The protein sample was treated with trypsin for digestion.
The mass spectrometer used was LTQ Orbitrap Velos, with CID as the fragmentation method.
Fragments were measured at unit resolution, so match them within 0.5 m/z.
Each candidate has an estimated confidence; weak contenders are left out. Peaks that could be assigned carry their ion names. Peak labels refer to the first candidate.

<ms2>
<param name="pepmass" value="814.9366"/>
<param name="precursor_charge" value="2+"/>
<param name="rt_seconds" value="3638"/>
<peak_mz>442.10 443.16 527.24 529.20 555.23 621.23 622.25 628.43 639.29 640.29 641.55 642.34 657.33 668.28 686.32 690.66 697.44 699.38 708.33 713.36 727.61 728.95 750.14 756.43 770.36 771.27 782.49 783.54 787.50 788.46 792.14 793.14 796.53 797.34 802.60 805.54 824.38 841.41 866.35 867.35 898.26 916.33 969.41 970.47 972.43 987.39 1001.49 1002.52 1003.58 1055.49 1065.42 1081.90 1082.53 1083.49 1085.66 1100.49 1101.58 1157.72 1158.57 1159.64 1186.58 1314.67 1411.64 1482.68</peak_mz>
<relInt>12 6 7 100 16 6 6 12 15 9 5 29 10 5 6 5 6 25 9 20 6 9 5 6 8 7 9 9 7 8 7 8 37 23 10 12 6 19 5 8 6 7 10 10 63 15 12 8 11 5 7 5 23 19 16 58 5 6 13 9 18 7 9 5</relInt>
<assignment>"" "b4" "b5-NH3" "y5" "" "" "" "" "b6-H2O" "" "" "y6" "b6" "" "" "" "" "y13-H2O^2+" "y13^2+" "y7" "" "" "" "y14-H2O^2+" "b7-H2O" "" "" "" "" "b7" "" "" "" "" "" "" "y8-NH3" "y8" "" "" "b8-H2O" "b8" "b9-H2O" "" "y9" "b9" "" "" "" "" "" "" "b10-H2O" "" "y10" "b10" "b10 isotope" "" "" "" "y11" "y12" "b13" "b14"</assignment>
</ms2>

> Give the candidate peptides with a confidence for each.
VNTQTIMQALPDVAK
Estimated probability: 0.99
Not ruled out: n/a